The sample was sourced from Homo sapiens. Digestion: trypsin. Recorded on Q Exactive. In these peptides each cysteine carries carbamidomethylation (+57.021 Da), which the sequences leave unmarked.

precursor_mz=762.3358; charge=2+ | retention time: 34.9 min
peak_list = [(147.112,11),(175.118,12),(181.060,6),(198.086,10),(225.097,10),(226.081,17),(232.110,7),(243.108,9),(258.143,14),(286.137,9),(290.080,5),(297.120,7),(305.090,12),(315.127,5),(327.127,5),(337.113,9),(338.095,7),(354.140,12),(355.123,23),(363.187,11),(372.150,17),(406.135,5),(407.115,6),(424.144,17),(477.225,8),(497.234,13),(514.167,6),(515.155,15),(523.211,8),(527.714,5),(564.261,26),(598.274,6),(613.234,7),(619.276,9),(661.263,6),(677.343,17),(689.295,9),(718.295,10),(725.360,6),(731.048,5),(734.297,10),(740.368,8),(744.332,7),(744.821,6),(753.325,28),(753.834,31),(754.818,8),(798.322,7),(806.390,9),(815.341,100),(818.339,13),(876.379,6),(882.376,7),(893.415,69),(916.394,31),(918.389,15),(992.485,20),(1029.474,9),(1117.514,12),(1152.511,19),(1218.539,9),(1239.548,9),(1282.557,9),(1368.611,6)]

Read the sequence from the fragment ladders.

A neutral mass of 1522.657 Da follows from the precursor at m/z 762.3358 with charge 2+.

y series (read from the C-terminus; start 19.018, water plus a proton):
y1 147.112: +128.094 = K
y3 363.187: +216.075 = a gap that could be D + T, or E + S
y4 477.225: +114.038 = N
y5 564.261: +87.036 = S
y6 677.343: +113.082 = L/I
y7 806.390: +129.047 = E
y8 893.415: +87.025 = S
y9 992.485: +99.070 = V
y10 1152.511: +160.026 = C(+57.02)
Between the last y ion and the whole peptide (MH+): 371.15 = a stretch that the mass alone does not identify

b ladder, starting at 1.007 for a proton, read from the N-terminus:
b2 243.108: +242.101 = a gap that could be N + Q
b3 372.150: +129.042 = E

Result: <242.101>ECVSELSN<216.075>K, incomplete where a mass is shown. Leu and Ile weigh the same, so both are written L.

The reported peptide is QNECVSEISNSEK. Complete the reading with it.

242.101 Da is QN, whose residues add up to 242.102.
216.075 Da is SE, whose residues add up to 216.075.
The peptide's calculated mass is 1522.657 Da.

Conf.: 99%
Fragment annotation:
147.11	y1+
363.19	y3+
477.23	y4+
564.26	y5+
677.34	y6+
806.39	y7+
893.42	y8+
992.49	y9+
1152.51	y10+
243.11	b2+
372.15	b3+
258.14	y2-H2O+
689.30	y12-H2O++
225.10	b2-H2O+
226.08	b2-NH3+
354.14	b3-H2O+
355.12	b3-NH3+
514.17	b4-H2O+
515.16	b4-NH3+
613.23	b5-H2O+
753.33	parent-H2O++
290.08	internal-EC